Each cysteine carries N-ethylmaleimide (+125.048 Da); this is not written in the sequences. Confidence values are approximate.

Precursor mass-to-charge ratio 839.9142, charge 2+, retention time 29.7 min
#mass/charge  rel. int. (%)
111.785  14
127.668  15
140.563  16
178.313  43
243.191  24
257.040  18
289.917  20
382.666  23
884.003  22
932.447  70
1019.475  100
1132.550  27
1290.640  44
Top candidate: TSTVSALSGGSSTNGPQK 0.60; else something unlisted 0.40
Peak annotations:
mz,ion
1019.475,y11
932.447,y10
1290.640,y14
1132.550,y12

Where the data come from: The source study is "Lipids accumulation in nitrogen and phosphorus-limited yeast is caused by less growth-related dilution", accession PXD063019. Species listed for the study: Yarrowia lipolytica and Rhodotorula toruloides. Recorded for this sample: strain: IFO0880; material: cells; method: label-free data-dependent acquisition, Orbitrap Fusion Lumos. The enzyme used for digestion was trypsin. Precursors were fragmented using HCD.